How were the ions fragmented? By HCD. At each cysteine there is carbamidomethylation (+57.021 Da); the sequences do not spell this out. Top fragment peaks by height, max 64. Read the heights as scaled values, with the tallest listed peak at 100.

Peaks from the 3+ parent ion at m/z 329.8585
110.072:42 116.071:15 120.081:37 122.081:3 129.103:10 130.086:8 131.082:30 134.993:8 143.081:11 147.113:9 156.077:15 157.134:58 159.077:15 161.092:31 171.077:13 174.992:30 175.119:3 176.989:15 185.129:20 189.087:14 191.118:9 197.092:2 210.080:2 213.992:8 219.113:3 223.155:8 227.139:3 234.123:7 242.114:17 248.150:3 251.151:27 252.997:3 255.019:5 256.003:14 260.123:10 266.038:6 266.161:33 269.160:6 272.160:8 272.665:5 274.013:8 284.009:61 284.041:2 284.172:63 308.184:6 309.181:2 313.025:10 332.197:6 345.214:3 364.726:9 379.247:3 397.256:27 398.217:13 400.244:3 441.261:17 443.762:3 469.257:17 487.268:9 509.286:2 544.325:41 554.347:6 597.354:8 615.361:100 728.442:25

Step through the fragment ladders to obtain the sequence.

Given a precursor m/z of 329.8585 and a charge of 3+, the neutral mass equals 986.554 Da.

y series from the C-terminal end, starting value H2O + H+ (19.018):
y1 147.113: +128.095 = K
y2 284.172: +137.059 = H
y3 397.256: +113.084 = L/I
y4 544.325: +147.069 = F
y5 615.361: +71.036 = A
y6 728.442: +113.081 = L/I
Mass difference, last y ion to MH+: 259.12 = tentatively C(+57.02) + V, or K + M, or M + Q, order unknown

From the N-terminus, the b series, with one proton (1.007) as its origin:
b2 189.087: +188.080 = tentatively G + M, or S + T, order unknown
b3 260.123: +71.036 = A

Result: <188.080>ALAFLHK, incomplete where a mass is shown. Mass does not tell L from I, so L stands for either.

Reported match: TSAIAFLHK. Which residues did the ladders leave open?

The gap of 188.080 is TS, calculated 188.080.
Peptide mass: 986.555 Da (calculated).

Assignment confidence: firm, 99%
Ion assignments: 110.07 Imm-H, 120.08 Imm-F, 129.10 y1-H2O, 130.09 y1-NH3, 131.08 internal-SA-CO, 147.11 y1, 157.13 internal-AI-CO, 159.08 internal-SA, 161.09 a2, 171.08 b2-H2O, 185.13 internal-AI, 189.09 b2, 191.12 internal-AF-CO, 219.11 internal-AF, 223.16 internal-LH-CO, 242.11 b3-H2O, 251.15 internal-LH, 260.12 b3, 266.16 y2-H2O, 272.16 internal-SAI, 272.67 y4^2+, 284.17 y2, 308.18 y5^2+, 332.20 internal-IAF, 364.73 y6^2+, 379.25 y3-H2O, 397.26 y3, 398.22 internal-FLH, 400.24 y7^2+, 443.76 y8^2+, 469.26 internal-AFLH, 544.33 y4, 615.36 y5, 728.44 y6